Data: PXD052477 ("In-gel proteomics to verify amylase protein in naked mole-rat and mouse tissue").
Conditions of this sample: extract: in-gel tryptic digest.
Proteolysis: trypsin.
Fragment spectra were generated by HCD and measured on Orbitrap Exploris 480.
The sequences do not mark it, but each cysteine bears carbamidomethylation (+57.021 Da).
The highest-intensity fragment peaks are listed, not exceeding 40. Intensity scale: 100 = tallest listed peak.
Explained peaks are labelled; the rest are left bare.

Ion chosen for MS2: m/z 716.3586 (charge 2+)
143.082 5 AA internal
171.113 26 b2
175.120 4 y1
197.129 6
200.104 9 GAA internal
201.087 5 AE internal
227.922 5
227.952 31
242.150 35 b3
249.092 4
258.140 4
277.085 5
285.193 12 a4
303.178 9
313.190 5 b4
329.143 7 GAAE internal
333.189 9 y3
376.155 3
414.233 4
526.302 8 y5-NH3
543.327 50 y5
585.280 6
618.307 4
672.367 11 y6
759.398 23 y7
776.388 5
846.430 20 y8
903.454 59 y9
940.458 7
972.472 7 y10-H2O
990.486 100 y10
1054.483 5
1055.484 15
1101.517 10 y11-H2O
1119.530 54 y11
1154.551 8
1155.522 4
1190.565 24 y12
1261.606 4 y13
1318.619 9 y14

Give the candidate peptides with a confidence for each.
  LGAAESGSSEPLGTR (confidence 99%)